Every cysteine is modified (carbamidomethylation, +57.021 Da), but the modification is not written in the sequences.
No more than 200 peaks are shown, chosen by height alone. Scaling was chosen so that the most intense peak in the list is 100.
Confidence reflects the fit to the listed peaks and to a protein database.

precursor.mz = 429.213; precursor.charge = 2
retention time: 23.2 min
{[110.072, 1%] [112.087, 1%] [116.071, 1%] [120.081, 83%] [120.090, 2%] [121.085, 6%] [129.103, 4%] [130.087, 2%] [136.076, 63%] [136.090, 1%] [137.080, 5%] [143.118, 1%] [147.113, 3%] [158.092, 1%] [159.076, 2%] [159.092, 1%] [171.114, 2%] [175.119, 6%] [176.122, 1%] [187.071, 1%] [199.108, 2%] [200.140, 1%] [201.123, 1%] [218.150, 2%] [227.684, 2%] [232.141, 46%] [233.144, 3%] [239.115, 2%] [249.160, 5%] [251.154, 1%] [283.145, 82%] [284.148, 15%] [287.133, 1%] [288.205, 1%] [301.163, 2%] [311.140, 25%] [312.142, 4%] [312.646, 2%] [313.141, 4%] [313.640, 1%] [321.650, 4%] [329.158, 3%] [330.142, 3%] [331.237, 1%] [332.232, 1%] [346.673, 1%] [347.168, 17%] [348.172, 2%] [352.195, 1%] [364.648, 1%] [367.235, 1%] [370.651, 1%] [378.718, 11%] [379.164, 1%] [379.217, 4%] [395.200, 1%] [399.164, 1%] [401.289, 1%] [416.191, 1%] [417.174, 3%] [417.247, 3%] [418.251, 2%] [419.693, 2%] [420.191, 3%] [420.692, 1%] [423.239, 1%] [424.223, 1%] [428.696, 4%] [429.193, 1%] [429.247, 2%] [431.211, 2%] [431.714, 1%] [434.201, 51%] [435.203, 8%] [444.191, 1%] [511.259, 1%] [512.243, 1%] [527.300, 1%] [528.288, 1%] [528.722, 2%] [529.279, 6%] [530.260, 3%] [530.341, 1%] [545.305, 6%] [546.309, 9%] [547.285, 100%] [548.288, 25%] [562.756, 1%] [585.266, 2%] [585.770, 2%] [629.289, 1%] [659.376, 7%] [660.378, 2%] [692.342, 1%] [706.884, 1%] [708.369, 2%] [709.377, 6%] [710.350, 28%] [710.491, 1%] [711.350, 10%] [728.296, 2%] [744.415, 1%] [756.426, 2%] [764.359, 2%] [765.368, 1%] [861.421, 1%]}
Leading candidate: FYLSN(deam)GR, confident
Calculated monoisotopic mass: 856.4079 Da
Protein: Calcium-activated chloride channel regulator 1 (CLCA1, A8K7I4)
Species: Homo sapiens
Measured neutral mass: 856.411 Da
Order not fixed by the main ion series: none
Annotation: 112.087 (immonium R-NH3), 120.081 (immonium F), 121.085 (immonium F isotope), 136.076 (immonium Y), 137.080 (immonium Y isotope), 158.092 (y1-NH3+), 175.119 (y1+), 176.122 (y1+ isotope), 201.123 (int LS), 232.141 (y2+), 233.144 (y2+ isotope), 283.145 (a2+), 284.148 (a2+ isotope), 311.140 (b2+), 312.142 (b2+ isotope), 329.158 (y3-H2O+), 330.142 (y3-NH3+), 346.673 (y6-H2O++), 347.168 (y3+), 348.172 (y3+ isotope), 416.191 (y4-H2O+), 417.174 (y4-NH3+), 424.223 (b3+), 434.201 (y4+), 435.203 (y4+ isotope), 511.259 (b4+), 529.279 (y5-H2O+), 530.260 (y5-NH3+), 547.285 (y5+), 548.288 (y5+ isotope), 692.342 (y6-H2O+), 710.350 (y6+), 711.350 (y6+ isotope)

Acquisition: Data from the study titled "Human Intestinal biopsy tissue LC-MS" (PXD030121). Source species: Homo sapiens. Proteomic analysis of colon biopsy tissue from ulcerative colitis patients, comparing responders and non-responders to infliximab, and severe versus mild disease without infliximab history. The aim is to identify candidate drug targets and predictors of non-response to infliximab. Sample conditions: material: colon biopsy tissue; clinical group: severe ulcerative colitis; treatment: none (no infliximab history). Cleavage enzyme: trypsin. The measurements used Orbitrap Exploris 480 as the mass spectrometer and HCD for fragmentation.